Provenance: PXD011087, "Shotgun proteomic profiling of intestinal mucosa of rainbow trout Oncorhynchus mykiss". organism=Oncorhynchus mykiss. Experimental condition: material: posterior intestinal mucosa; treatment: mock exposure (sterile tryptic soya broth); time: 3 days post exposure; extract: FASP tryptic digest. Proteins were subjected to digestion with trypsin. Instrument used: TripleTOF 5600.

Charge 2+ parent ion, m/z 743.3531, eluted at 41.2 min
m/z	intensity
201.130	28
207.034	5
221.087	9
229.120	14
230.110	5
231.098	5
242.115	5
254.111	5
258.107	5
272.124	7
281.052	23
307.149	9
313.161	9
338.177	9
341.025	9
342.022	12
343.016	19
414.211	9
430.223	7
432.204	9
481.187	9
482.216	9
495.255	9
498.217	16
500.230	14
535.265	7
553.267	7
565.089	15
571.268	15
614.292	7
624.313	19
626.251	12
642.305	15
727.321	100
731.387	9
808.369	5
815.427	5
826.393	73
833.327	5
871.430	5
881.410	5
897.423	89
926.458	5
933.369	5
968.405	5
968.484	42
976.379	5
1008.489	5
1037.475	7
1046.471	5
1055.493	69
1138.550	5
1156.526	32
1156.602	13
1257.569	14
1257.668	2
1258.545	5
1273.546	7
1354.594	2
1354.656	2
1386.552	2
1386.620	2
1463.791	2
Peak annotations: 338.177 is y2 | 498.217 is y3 | 727.321 is y5 | 826.393 is y6 | 897.423 is y7 | 1055.493 is y9 | 1156.526 is y10 | 1257.569 is y11 | 229.120 is b2 | 481.187 is y3-NH3 | 808.369 is y6-H2O | 1037.475 is y9-H2O | 1138.550 is y10-H2O | 500.230 is b5-H2O | 571.268 is b6-H2O | 642.305 is b7-H2O
Possible identities:
1. DLTTSAAVTQC(cam)YR, probability 0.99
Mods: carbamidomethylation on C11
Bond coverage: 8 of 12
Measured neutral mass: 1484.692 Da